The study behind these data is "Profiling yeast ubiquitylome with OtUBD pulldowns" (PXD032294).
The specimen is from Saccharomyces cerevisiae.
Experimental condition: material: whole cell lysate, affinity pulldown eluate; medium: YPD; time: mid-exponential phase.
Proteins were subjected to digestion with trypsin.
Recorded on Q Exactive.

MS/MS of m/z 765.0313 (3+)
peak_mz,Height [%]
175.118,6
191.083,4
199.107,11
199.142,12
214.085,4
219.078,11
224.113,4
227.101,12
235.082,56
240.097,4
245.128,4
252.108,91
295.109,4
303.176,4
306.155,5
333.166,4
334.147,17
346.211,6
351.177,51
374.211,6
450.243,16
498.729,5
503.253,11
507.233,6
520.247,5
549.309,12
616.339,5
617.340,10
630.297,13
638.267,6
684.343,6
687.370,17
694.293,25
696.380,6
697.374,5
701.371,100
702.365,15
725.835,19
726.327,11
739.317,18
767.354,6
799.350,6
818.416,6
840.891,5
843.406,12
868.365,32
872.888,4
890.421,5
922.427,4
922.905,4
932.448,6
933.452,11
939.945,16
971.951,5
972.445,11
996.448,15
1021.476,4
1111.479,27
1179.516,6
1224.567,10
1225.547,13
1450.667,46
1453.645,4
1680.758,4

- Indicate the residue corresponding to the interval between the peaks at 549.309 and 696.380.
  That is a gap of 147.071, so it matches phenylalanine (F) (residue mass 147.068).

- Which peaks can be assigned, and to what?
  y1 +R = 175.118, y2 +M = 306.155, y5 +GGS = 507.233, y6 +M = 638.267, y7 +T = 739.317, y8 +E = 868.365, y9 +K = 996.448, y9^2 = 498.729, y10 +D = 1111.479, y11 +I = 1224.567, y13 +PE = 1450.667, y13^2 = 725.835, y14^2 +M(ox) = 799.350, y15^2 +F = 872.888, y17^2 +VV = 971.951, y18^2 +V = 1021.476, b2 +NH = 252.108, b3 +V = 351.177, b4 +V = 450.243, b5 +V = 549.309, b6 +F = 696.380, b7 +M(ox) = 843.406, b16^2 = 922.427, y14-CH4SO^2 = 767.354, y15-CH4SO = 1680.758, b2-NH3 = 235.082, b3-H2O = 333.166, b3-NH3 = 334.147, a2 = 224.113, internal SM-CO = 191.083, internal PE-CO = 199.107, internal VV = 199.142, internal SM = 219.078, internal PE = 227.101, internal FM(ox) = 295.109, internal VVF = 346.211, y17^2+i = 972.445

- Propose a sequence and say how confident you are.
  NHVVVFM(ox)PEIDKETMGGSMR
Confidence: 99%

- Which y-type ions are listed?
  y1, y2, y5, y6, y7, y8, y9, y10, y11, y13, y14, y15, y17 and y18.